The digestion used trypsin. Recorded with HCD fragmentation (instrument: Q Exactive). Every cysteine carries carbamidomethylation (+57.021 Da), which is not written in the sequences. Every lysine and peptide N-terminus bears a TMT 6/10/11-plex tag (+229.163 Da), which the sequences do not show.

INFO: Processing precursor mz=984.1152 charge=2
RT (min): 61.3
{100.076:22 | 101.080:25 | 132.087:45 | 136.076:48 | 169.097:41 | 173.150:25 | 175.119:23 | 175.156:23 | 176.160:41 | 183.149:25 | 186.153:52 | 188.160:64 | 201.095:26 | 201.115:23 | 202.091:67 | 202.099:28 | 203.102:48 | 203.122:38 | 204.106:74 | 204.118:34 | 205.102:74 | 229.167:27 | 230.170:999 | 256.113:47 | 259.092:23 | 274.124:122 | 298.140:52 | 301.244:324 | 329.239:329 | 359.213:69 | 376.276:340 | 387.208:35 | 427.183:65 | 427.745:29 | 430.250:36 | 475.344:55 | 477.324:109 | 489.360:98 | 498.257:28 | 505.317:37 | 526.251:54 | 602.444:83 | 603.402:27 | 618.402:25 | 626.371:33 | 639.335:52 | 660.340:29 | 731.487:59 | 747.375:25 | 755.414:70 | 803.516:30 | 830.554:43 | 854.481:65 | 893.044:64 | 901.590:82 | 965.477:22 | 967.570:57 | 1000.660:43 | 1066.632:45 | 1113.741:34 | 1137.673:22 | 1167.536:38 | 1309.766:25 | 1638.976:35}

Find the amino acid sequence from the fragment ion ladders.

With a charge of 2+, the precursor at m/z 984.1152 amounts to 1966.216 Da as a neutral molecule.

From a start of water plus a proton (19.018), the y ions read from the C-terminal end:
y1 376.276: +357.258 = K(+229.16)
y2 489.360: +113.084 = L/I
y3 602.444: +113.084 = L/I
y4 731.487: +129.043 = E
y5 830.554: +99.067 = V
y6 901.590: +71.036 = A
y7 1000.660: +99.070 = V
y8 1113.741: +113.081 = L/I
y? 1638.976: +525.235 = residues left unassigned
Subtracting the last y ion from MH+: 328.25 = V with the terminal +229.16

b series, read from the N-terminus, beginning at a proton (1.007):
b1 329.239: +328.232 = V with the terminal +229.16
b? 626.371: +297.132 = residues left unassigned
b? 755.414: +129.043 = E
b? 854.481: +99.067 = V
b? 967.570: +113.089 = L/I
b? 1066.632: +99.062 = V
b? 1137.673: +71.041 = A

These singly charged ions give only part of the sequence: V[297.132 Da]EVLVAVELLK. Each L may be isoleucine.

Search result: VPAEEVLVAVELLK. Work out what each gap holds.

PAE weighs 297.132, for the gap of 297.132.
Calculated mass 1966.212 Da; observed 1966.216 Da.

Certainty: 0.99
Peak identities:
230.17	tag ion
376.28	y1
329.24	b1
301.24	a1
489.36	y2
602.44	y3
901.59	y6
755.41	b5
427.18	int(PAEE)
854.48	b6
731.49	y4
967.57	b7
526.25	int(PAEEV)
298.14	int(PAE)
639.34	int(PAEEVL)
1066.63	b8
1000.66	y7
830.55	y5
1638.98	y13
1113.74	y8
626.37	b4
1137.67	b9